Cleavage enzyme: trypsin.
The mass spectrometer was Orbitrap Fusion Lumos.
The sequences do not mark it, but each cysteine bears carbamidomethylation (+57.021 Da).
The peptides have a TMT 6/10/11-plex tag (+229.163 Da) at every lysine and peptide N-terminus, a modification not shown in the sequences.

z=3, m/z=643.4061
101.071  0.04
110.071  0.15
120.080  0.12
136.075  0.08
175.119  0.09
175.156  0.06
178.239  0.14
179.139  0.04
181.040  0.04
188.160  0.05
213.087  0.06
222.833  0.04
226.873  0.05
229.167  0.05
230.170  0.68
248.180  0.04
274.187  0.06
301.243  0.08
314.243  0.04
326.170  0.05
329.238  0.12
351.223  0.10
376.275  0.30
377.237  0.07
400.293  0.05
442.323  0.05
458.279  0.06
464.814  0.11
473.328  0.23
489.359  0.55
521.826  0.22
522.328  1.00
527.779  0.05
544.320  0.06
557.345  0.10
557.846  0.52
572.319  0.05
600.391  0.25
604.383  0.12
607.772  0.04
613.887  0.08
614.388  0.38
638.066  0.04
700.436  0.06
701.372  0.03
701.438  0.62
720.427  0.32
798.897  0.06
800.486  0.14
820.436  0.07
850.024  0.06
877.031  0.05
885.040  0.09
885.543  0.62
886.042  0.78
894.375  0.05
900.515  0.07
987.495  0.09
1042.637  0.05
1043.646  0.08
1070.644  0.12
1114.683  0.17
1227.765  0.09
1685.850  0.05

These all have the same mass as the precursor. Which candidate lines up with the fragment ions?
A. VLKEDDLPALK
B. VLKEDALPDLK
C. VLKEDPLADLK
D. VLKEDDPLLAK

B, sequence VLKEDALPDLK. Matched b and y fragment ions: 10 for A, 17 for B, 11 for C and 8 for D.

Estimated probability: 0.99
Fragment annotation: b5²⁺ = 522.328 | tag ion = 230.170 | y4 = 701.438 | y2 = 489.359 | b6²⁺ = 557.846 | b7²⁺ = 614.388 | b9²⁺ = 720.427 | y1 = 376.275 | internal-LKE = 600.391 | b6 = 1114.683 | y10²⁺ = 800.486 | y3 = 604.383 | b1 = 329.238 | b4²⁺ = 464.814 | y4²⁺ = 351.223 | b7 = 1227.765 | b5 = 1043.646 | a1 = 301.243 | internal-PD = 213.087 | b3²⁺ = 400.293 | b2 = 442.323 | internal-LPD = 326.170